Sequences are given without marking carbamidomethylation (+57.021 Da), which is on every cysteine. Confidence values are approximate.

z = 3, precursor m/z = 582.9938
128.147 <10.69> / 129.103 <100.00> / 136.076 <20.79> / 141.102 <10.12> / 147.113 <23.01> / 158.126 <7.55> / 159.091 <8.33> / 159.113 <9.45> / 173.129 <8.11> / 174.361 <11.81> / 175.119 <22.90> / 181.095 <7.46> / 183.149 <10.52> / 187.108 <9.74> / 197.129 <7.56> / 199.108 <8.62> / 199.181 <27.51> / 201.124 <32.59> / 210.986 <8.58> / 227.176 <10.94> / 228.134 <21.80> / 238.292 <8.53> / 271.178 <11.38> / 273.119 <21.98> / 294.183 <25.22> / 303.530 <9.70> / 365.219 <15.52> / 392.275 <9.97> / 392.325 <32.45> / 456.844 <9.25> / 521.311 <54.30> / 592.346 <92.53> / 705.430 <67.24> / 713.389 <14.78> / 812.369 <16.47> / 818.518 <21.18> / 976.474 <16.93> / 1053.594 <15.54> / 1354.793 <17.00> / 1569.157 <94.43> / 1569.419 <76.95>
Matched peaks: [(129.103, "y1-H2O"), (147.113, "y1"), (159.113, "a2"), (187.108, "b2"), (228.134, "int. AGV"), (273.119, "int. SGGA"), (294.183, "y2"), (365.219, "y3"), (521.311, "y5"), (592.346, "y6"), (705.430, "y7"), (818.518, "y8")]
Leading candidate: VSGGALEDSLLIAGVAFK
Probability: 90%
Theoretical neutral mass: 1745.9564 Da | Backbone bonds with an ion: 8 of 17 | Protein match: T-complex protein 1 subunit eta (A0A3Q0KPW4) | Protein's organism: Schistosoma mansoni | Observed mass: 1745.960 Da | Stretches of unproven order: V1-S2, G3-L10, G14-V15

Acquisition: The sample derives from Schistosoma mansoni. Sample conditions: material: esophageal fragment; time: adult, 45 days after mouse infection. Protein cleavage by trypsin.